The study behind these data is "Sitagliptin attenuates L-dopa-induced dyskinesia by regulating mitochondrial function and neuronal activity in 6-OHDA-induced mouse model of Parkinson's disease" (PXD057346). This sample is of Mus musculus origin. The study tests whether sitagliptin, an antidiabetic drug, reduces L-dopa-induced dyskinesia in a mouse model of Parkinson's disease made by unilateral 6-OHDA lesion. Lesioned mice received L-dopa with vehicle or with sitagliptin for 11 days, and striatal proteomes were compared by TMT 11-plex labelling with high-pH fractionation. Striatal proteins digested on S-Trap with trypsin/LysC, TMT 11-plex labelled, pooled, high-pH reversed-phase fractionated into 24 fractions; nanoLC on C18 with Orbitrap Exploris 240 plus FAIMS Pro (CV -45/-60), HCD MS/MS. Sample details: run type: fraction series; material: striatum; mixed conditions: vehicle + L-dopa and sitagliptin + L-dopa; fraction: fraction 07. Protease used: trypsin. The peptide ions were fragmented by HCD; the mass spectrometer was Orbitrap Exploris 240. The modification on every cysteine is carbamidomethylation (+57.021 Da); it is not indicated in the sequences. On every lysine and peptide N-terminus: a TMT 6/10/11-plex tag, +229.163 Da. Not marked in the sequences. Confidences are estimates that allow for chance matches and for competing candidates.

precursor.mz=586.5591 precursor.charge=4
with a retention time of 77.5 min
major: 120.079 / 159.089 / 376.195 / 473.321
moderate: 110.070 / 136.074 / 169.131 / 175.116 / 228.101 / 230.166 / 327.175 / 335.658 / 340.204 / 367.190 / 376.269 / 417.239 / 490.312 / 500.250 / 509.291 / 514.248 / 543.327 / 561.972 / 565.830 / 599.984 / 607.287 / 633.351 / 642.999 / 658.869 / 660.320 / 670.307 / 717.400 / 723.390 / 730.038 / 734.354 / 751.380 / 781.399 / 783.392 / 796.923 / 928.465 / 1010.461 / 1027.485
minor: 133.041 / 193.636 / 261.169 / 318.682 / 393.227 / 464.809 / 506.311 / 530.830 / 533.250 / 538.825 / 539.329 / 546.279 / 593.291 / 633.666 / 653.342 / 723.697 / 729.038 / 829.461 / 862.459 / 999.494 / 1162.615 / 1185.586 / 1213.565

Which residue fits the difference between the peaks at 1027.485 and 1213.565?
The difference is 186.080, which corresponds to tryptophan (W), residue mass 186.079.

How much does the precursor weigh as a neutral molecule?
Multiplying (m/z − 1.00728) by 4 gives a neutral mass of 2342.207 Da.

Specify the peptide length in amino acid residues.
It contains 14 residues.

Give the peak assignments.
immonium F = 120.079, immonium Y = 136.074, immonium W = 159.089, y1 = 175.116, b1^2 = 193.636, whole tag = 230.166, b3^2 = 318.682, b4-H2O^2 = 367.190, b4^2 = 376.195, y3 = 417.239, y6^2 = 509.291, b6^2 = 514.248, y4 = 546.279, b9^3 = 561.972, y7^2 = 565.830, b10^3 = 599.984, b7^2 = 607.287, b11^3 = 642.999, y8^2 = 658.869, y5 = 660.320, y9^2 = 723.390, b4-NH3 = 734.354, b4 = 751.380, y10^2 = 796.923, a6 = 999.494, b6-NH3 = 1010.461, b6 = 1027.485, b7 = 1213.565

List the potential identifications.
#1 RYSDFEWLKNELER (99%)